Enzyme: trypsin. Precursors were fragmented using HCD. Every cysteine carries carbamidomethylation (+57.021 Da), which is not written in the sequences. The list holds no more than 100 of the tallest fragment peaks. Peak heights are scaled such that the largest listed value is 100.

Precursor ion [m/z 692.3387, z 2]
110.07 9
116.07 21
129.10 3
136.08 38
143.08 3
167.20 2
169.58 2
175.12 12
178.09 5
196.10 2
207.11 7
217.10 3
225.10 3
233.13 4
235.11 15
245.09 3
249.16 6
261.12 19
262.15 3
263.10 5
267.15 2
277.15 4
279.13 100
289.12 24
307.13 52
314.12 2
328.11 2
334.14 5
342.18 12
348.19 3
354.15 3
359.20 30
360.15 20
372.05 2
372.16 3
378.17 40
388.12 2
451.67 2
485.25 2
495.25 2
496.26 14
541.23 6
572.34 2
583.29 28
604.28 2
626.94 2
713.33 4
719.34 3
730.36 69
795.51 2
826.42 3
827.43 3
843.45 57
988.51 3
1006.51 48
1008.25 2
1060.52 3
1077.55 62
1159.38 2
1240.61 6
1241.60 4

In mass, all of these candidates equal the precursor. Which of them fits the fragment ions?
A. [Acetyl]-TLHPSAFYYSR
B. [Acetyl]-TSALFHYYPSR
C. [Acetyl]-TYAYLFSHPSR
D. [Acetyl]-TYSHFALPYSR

C, [Acetyl]-TYAYLFSHPSR. How many b and y ions match? 3 for A, 4 for B, 13 for C and 5 for D.

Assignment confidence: 0.99
Annotated peaks: immonium H at 110.07, a1 at 116.07, immonium Y at 136.08, y1 at 175.12, internal YA-CO at 207.11, internal SH at 225.10, internal YA at 235.11, y2 at 262.15, a2 at 279.13, b2-H2O at 289.12, b2 at 307.13, y3-NH3 at 342.18, internal AYL at 348.19, internal FSH-H2O at 354.15, y3 at 359.20, b3-H2O at 360.15, internal FSH at 372.16, b3 at 378.17, y8-NH3^2+ at 495.25, y4 at 496.26, b4 at 541.23, y5 at 583.29, y6 at 730.36, y7-NH3 at 826.42, y7 at 843.45, y8-H2O at 988.51, y8 at 1006.51, y9-NH3 at 1060.52, y9 at 1077.55, y10 at 1240.61